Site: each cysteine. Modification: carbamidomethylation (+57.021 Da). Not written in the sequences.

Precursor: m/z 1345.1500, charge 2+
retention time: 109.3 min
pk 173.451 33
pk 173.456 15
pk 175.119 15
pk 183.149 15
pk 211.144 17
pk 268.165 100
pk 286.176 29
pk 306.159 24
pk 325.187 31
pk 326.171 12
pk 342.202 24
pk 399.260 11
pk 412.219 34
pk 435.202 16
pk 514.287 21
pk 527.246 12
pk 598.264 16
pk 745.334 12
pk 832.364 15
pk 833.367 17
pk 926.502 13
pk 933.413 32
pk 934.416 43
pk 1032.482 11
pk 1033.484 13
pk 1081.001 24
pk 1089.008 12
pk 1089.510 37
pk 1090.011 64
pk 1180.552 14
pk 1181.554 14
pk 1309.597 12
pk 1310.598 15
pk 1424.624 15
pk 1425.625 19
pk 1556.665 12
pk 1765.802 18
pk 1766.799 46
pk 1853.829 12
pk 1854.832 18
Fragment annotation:
175.12  y1+
268.17  b3-H2O+
286.18  b3+
306.16  y2+
325.19  int. PLN
326.17  int. IDP
342.20  int. IID
399.26  b4+
412.22  int. PLNS
435.20  y3+
514.29  b5+
598.26  y4+
745.33  y5+
832.36  y6+
933.41  y7+
1032.48  y8+
1033.48  y8+ M+1
Sequence: ATIIDPLNSPLMDEFVTSFYEMR - almost certain
Modified residues: none; Chemical formula: C121H185N27O38S2; Calculated monoisotopic mass: 2688.2815 Da; Precursor mass error: +1.5 ppm; Intensity explained: 45%; Backbone bonds with an ion: 11 of 22; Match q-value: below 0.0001; Source protein: Phosphate acetyltransferase (pta, A0AA86DY27); Taxon: Sulfurospirillum multivorans; Observed mass: 2688.285 Da; Residues whose order the peaks leave open: A1-I3, P6-F15

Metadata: Species in the dataset: Sulfurospirillum multivorans and Sulfurospirillum cavolei NBRC 109482. Conditions of this sample: material: cells; extract: crude extract, short SDS gel cleanup. The proteins were cleaved with trypsin. Run on Orbitrap Fusion, fragmented with HCD.